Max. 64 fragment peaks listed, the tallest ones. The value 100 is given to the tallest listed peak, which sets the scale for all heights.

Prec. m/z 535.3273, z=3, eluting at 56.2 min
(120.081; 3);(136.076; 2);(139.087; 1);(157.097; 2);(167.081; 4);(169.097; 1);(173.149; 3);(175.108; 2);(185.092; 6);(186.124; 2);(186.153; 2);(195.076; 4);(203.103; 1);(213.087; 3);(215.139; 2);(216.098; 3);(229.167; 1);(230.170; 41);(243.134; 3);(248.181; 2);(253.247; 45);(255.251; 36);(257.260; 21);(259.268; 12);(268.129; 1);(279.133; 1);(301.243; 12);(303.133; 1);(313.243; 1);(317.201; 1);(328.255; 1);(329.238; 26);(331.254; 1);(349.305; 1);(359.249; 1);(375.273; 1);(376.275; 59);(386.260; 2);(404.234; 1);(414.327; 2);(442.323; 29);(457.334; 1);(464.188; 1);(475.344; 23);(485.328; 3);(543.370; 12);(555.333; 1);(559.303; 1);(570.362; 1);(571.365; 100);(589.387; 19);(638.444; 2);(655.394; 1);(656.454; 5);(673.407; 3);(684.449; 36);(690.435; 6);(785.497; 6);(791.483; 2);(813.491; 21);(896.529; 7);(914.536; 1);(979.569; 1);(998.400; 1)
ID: (tmt)-VLELETTNVK(tmt), secure
Chemical formula: C66[13C]8H128N14[15N]2O22; Theoretical neutral mass: 1602.9598 Da; Explained intensity: 71%; Backbone bonds with an ion: 9 of 9; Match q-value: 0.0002; Organism: Pisum sativum; Observed mass: 1602.960 Da
Fragment ions:
(120.081; 3) "?";(136.076; 2) "?";(139.087; 1) "?";(157.097; 2) "?";(167.081; 4) "?";(169.097; 1) "?";(173.149; 3) "?";(175.108; 2) "internal TT-CO";(185.092; 6) "internal TT-H2O";(186.124; 2) "?";(186.153; 2) "?";(195.076; 4) "?";(203.103; 1) "internal TT";(213.087; 3) "?";(215.139; 2) "internal LE-CO";(216.098; 3) "internal TN";(229.167; 1) "?";(230.170; 41) "tag ion";(243.134; 3) "internal LE";(248.181; 2) "?";(253.247; 45) "?";(255.251; 36) "?";(257.260; 21) "?";(259.268; 12) "?";(268.129; 1) "?";(279.133; 1) "?";(301.243; 12) "a1";(303.133; 1) "?";(313.243; 1) "?";(317.201; 1) "?";(328.255; 1) "?";(329.238; 26) "b1";(331.254; 1) "?";(349.305; 1) "?";(359.249; 1) "y1-NH3";(375.273; 1) "?";(376.275; 59) "y1";(386.260; 2) "?";(404.234; 1) "?";(414.327; 2) "a2";(442.323; 29) "b2";(457.334; 1) "y2-H2O";(464.188; 1) "?";(475.344; 23) "y2";(485.328; 3) "?";(543.370; 12) "a3";(555.333; 1) "?";(559.303; 1) "?";(570.362; 1) "?";(571.365; 100) "b3";(589.387; 19) "y3";(638.444; 2) "?";(655.394; 1) "?";(656.454; 5) "a4";(673.407; 3) "y4-NH3";(684.449; 36) "b4";(690.435; 6) "y4";(785.497; 6) "a5";(791.483; 2) "y5";(813.491; 21) "b5";(896.529; 7) "b6-H2O";(914.536; 1) "b6";(979.569; 1) "?";(998.400; 1) "?"

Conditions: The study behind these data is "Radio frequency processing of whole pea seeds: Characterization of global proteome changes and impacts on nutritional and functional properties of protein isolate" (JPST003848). The biological source of the sample is Lathyrus oleraceus subsp. oleraceus. The sample: material: seed protein isolate. Digestion enzyme: trypsin. Acquisition was done on Q Exactive.